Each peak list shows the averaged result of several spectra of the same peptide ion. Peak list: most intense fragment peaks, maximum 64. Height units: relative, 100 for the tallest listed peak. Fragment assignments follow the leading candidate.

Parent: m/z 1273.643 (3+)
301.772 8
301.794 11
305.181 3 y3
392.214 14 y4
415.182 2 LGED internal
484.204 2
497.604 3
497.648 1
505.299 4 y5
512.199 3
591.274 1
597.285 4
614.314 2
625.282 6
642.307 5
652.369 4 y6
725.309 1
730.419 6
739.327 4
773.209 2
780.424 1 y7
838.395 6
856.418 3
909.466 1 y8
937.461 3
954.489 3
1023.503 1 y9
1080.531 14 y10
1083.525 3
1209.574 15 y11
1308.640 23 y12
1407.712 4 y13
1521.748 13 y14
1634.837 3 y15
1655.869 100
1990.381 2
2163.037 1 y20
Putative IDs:
#1 VVSAAHC[+57.0215]YKSGIQVRLGEDNINVVEGNEQFISASK (high, 90%)
Elemental formula: C164H264N48O55S | Calculated mass: 3817.9057 Da | Cleavages seen: 14 of 34 | Order not fixed by the main ion series: V1-R15, L16-N20, A33-K35

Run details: The biological material was derived from Escherichia coli. Peptide fragmentation: HCD.